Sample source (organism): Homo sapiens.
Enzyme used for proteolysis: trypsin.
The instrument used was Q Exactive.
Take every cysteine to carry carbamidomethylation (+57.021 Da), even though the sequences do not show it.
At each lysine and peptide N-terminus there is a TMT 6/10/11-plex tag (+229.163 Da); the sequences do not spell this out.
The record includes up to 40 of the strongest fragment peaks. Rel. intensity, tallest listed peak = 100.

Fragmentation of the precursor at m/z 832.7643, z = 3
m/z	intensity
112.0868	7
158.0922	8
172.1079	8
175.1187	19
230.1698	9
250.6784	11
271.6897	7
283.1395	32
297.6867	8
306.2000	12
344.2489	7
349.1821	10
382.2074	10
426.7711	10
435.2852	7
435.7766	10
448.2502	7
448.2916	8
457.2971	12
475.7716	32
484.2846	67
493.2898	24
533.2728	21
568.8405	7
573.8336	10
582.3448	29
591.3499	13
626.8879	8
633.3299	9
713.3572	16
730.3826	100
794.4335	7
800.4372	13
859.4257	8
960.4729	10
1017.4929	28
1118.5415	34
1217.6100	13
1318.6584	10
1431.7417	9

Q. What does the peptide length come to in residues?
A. A total of 20 residues.

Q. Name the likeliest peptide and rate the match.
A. RRS(ph)IQDLTVTGTEPGQVSSR, very strong, 99%

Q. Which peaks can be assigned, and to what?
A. 175.1187 is y1 | 349.1821 is y3 | 448.2502 is y4 | 633.3299 is y6 | 730.3826 is y7 | 859.4257 is y8 | 960.4729 is y9 | 1017.4929 is y10 | 1118.5415 is y11 | 1217.6100 is y12 | 1318.6584 is y13 | 1431.7417 is y14 | 271.6897 is b2^2+ | 533.2728 is b6^2+ | 158.0922 is y1-NH3 | 713.3572 is y7-NH3 | 306.2000 is b3-H3PO4^2+ | 426.7711 is b5-H3PO4^2+ | 484.2846 is b6-H3PO4^2+ | 591.3499 is b8-H3PO4^2+ | 283.1395 is int. PGQ | 382.2074 is int. PGQV | 112.0868 is imm(R-NH3) | 230.1698 is cleaved tag

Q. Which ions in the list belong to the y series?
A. y1, y3, y4, y6, y7, y8, y9, y10, y11, y12, y13 and y14.

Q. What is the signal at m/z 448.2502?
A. m/z 448.2502 = y4; the last 4 residues (VSSR), charge 1+.

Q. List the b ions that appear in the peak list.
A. b2 and b6.

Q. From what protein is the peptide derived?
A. Mitogen-activated protein kinase kinase kinase 7 (MAP3K7, O43318), residues 437 to 456.